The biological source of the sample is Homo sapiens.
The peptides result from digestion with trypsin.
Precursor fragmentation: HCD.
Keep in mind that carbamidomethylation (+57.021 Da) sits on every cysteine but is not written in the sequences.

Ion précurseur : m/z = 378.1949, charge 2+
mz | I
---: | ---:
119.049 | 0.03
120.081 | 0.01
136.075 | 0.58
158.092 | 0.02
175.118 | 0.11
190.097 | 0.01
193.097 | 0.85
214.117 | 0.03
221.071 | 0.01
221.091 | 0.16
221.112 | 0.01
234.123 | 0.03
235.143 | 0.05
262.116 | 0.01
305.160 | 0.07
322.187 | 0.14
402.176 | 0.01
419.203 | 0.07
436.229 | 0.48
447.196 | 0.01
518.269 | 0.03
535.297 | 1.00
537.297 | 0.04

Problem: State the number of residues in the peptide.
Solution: It contains 6 residues.

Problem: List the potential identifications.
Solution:
1. GYVNFR (highly likely, 95%)

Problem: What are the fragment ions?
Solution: [(120.081, "immonium F"), (136.075, "immonium Y"), (158.092, "y1-NH3"), (175.118, "y1"), (193.097, "a2"), (214.117, "int. VN"), (221.091, "b2"), (234.123, "int. NF-CO"), (262.116, "int. NF"), (305.160, "y2-NH3"), (322.187, "y2"), (419.203, "y3-NH3"), (436.229, "y3"), (518.269, "y4-NH3"), (535.297, "y4")]

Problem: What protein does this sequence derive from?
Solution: Retinaldehyde-binding protein 1 (RLBP1, P12271), residues 116 to 121; it is shared, with other genes numbering 1.

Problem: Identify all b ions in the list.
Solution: b2.